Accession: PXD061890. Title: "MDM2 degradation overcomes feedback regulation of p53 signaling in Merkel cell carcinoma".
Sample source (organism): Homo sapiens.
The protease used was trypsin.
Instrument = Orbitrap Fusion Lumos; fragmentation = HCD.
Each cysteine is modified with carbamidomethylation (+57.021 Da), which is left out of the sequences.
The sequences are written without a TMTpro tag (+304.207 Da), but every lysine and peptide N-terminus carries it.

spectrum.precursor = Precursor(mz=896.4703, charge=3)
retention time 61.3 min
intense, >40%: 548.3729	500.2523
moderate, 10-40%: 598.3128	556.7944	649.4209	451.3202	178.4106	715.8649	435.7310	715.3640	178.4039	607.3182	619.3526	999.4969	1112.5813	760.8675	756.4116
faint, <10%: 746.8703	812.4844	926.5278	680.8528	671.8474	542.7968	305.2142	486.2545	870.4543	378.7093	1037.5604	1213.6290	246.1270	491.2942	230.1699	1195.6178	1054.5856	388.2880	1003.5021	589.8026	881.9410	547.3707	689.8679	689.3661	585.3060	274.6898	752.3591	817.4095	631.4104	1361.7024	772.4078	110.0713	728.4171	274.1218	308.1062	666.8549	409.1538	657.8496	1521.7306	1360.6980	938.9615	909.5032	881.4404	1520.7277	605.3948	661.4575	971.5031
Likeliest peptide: WQHNEITFCIQNYTPK, probability 99%
Modified residues: only the fixed ones | Chemical formula: C110[13C]14H185N27[15N]4O33S | Calculated monoisotopic mass: 2686.3823 Da | Precursor mass error: +2.5 ppm | Cleavages seen: 15 of 15 | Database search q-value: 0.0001 | From protein: Matrix metalloproteinase-14 (MMP14, P50281) | Protein's organism: Homo sapiens | Observed mass: 2686.389 Da | Residues whose order the peaks leave open: none
Peak labels: y2 548.3729; b5^2 500.2523; b7-H2O^2 598.3128; b6^2 556.7944; y3 649.4209; y1 451.3202; b4^2 435.7310; b7^2 607.3182; b2 619.3526; b5 999.4969; b6 1112.5813; b9^2 760.8675; b3 756.4116; y4 812.4844; y5 926.5278; b8^2 680.8528; b8-H2O^2 671.8474; whole tag 305.2142; b4 870.4543; b3^2 378.7093; y6-NH3 1037.5604; b7 1213.6290; internal-CI-CO 246.1270; b1 491.2942; b7-H2O 1195.6178; y6 1054.5856; b11^2 isotope 881.9410; y2^2 274.6898; b9-NH3^2 752.3591; b10^2 817.4095; y3-H2O 631.4104; b8 isotope 1361.7024; imm H 110.0713; a3 728.4171; internal-CI 274.1218; internal-FC 308.1062; internal-TFC 409.1538; b9 isotope 1521.7306; b8 1360.6980; y5-NH3 909.5032; b11^2 881.4404; b9 1520.7277; a5 971.5031